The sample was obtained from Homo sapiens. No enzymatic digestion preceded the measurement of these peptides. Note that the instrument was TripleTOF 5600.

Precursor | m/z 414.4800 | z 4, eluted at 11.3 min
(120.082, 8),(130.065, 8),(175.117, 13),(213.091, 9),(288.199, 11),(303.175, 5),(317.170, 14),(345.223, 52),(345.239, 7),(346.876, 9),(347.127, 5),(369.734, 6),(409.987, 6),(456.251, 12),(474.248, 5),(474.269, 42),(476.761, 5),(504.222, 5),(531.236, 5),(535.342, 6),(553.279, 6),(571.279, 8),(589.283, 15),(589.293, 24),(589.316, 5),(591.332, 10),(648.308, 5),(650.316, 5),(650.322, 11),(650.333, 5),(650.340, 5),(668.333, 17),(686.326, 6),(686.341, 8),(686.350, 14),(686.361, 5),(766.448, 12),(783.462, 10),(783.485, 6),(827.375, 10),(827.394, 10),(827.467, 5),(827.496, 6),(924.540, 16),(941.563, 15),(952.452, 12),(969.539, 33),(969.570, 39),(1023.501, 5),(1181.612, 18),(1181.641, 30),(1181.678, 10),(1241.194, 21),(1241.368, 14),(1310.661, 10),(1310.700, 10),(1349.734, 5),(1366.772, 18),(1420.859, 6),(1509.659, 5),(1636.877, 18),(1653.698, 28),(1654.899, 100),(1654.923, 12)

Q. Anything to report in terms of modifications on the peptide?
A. No, nothing to report.

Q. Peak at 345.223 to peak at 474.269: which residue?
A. Gap: 129.046 | Match: glutamate (E) | Residue mass: 129.043

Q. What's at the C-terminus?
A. R (arginine).

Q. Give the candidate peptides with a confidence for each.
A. KRKELQWPDEGIR 0.99

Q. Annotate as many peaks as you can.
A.
y1: 175.117
y2: 288.199
y3: 345.223
y4-H2O: 456.251
y4: 474.269
y5-H2O: 571.279
y5: 589.293
b9++: 591.332
y6-H2O: 668.333
y6: 686.350
b6-NH3: 766.448
b6: 783.485
b7: 969.570
b9: 1181.641
b10: 1310.700
prec: 1654.899

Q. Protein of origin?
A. Pecanex-like protein 1 (PCNX1, Q96RV3), residues 2263 to 2275.